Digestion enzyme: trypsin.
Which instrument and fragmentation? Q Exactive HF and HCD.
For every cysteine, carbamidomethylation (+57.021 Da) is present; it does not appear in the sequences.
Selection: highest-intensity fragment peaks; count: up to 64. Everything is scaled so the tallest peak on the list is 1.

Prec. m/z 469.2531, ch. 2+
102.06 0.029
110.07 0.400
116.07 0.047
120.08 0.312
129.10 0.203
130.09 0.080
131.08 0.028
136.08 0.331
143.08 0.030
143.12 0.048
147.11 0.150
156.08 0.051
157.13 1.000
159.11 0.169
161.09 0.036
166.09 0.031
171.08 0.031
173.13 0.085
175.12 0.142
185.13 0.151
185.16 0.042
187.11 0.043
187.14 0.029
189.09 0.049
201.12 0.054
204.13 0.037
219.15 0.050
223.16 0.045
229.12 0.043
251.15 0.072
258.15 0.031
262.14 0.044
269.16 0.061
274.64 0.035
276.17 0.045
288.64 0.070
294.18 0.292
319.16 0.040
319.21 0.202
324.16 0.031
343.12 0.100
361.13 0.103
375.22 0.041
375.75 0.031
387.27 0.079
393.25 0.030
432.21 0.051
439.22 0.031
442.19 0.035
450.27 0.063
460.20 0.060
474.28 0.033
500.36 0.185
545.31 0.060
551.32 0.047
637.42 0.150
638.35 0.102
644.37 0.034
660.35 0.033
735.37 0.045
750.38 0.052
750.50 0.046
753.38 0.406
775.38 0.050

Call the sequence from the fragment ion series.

A neutral mass of 936.492 Da follows from the precursor at m/z 469.2531 with charge 2+.

In the y series, reading runs from the C-terminus and begins at water plus a proton (19.018):
y1 147.11: +128.09 = K
y2 294.18: +147.07 = F
y3 393.25: +99.07 = V
y4 450.27: +57.02 = G
y5 551.32: +101.05 = T
y6 638.35: +87.03 = S
y7 753.38: +115.03 = D
Step from the final y ion to the whole peptide (MH+): 184.12 = possibly A + L/I (order not shown)

Reading, N- to C-terminus: <gap 184.12>DSTGVFK (unresolved stretches are given as masses).

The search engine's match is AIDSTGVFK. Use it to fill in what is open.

184.12: AI, 184.121 by calculation
Whole peptide: calculated 936.492 Da, measured 936.492.

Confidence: 0.99
Fragment assignments:
m/z 120.08: Imm-F
m/z 129.10: y1-H2O
m/z 130.09: y1-NH3
m/z 147.11: y1
m/z 157.13: a2
m/z 161.09: int. ST-CO
m/z 171.08: int. ST-H2O
m/z 185.13: b2
m/z 189.09: int. ST
m/z 201.12: int. ID-CO
m/z 229.12: int. ID
m/z 258.15: int. TGV
m/z 276.17: y2-H2O
m/z 294.18: y2
m/z 361.13: int. DSTG
m/z 393.25: y3
m/z 450.27: y4
m/z 551.32: y5
m/z 638.35: y6
m/z 735.37: y7-H2O
m/z 753.38: y7